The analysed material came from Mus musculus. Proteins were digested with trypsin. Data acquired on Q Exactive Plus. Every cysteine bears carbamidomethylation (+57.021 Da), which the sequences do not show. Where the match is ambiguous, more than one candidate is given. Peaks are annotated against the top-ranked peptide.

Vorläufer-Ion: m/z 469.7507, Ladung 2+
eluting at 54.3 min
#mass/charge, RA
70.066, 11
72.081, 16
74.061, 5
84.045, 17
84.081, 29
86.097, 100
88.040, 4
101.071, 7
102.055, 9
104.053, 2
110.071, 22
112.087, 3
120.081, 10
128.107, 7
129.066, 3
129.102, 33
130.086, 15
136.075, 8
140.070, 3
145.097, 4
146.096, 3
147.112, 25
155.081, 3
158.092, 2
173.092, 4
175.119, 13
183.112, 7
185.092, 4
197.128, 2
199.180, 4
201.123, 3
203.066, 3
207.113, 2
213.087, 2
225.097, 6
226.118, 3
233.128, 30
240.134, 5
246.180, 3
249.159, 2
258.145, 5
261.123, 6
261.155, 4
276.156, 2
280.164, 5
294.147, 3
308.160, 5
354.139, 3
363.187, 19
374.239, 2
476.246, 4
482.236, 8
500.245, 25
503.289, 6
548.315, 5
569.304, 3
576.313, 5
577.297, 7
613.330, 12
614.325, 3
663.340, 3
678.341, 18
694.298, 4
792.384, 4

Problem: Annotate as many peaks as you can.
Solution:
- 86.097: immonium L/I
- 129.102: y1-H2O
- 84.081: immonium K-NH3
- 500.245: y4
- 147.112: y1
- 110.071: immonium H
- 363.187: y3
- 84.045: a1
- 130.086: y1-NH3
- 613.330: y5
- 102.055: immonium E
- 482.236: y4-H2O
- 101.071: immonium Q
- 225.097: int HS
- 548.315: a5
- 258.145: y2-H2O
- 74.061: immonium T
- 308.160: b3-H2O
- 576.313: b5
- 185.092: a2
- 792.384: b7
- 354.139: int HSE
- 663.340: b6
- 276.156: y2
- 213.087: b2

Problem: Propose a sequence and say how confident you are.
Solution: (pyro)-QTLLHSEK
Match probability: 0.99